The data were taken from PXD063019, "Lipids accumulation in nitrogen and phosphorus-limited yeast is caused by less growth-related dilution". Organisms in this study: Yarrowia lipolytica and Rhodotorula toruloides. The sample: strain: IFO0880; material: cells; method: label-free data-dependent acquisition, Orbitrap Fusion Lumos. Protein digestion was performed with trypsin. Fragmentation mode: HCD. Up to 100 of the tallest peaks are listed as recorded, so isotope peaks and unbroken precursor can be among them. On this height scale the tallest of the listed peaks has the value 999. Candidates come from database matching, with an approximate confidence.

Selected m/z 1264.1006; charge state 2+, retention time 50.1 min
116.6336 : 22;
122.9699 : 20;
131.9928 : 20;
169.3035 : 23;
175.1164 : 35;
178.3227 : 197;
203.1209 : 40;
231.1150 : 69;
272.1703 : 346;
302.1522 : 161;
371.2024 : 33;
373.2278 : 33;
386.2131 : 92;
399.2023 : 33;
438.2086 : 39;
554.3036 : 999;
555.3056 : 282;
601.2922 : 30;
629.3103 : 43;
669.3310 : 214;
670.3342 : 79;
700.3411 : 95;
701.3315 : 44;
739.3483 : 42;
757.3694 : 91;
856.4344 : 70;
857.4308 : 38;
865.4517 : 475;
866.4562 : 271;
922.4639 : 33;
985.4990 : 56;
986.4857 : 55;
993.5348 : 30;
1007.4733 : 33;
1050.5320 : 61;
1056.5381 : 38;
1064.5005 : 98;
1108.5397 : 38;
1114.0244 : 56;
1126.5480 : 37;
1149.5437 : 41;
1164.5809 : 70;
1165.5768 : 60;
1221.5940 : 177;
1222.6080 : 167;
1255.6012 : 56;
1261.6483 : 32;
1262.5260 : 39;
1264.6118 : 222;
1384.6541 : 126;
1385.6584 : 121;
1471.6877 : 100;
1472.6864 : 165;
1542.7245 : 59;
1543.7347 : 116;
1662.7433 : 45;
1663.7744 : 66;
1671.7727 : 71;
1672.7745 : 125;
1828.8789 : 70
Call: VMAVGGGGAGVEASYGGGGQPVDPANPR
Match confidence: 99%
Modified residues: none
Molecular formula: C106H167N33O37S
Monoisotopic mass: 2526.1921 Da
Share of listed intensity explained: 76%
Bond coverage: 18 of 27
Protein match: Complex 1 LYR protein domain-containing protein (FGENESH: predicted gene_8.187, A0A0K3CMS8)
Location: 153-180
Species: Rhodotorula toruloides
Precursor neutral mass: 2526.187 Da
Order not shown by the fragments: V1-M2, V4-G8, G19-Q20, P21-V22, P24-A25
Interpreted peaks: 175.1164 -> y1 +R | 272.1703 -> y2 +P | 386.2131 -> y3 +N | 554.3036 -> y5 +PA | 669.3310 -> y6 +D | 865.4517 -> y8 +PV | 1050.5320 -> y10 +GQ | 1164.5809 -> y12 +GG | 1221.5940 -> y13 +G | 1384.6541 -> y14 +Y | 1471.6877 -> y15 +S | 1542.7245 -> y16 +A | 1671.7727 -> y17 +E | 231.1150 -> b2 +VM | 302.1522 -> b3 +A | 629.3103 -> b8 | 700.3411 -> b9 +A | 757.3694 -> b10 +G | 856.4344 -> b11 +V | 1662.7433 -> b20 | 739.3483 -> b10-H2O | 203.1209 -> a2 | 1255.6012 -> precursor-NH3++ | 555.3056 -> y5 13C | 670.3342 -> y6 13C | 857.4308 -> b11 13C | 866.4562 -> y8 13C | 1165.5768 -> y12 13C | 1222.6080 -> y13 13C | 1385.6584 -> y14 13C | 1472.6864 -> y15 13C | 1672.7745 -> y17 13C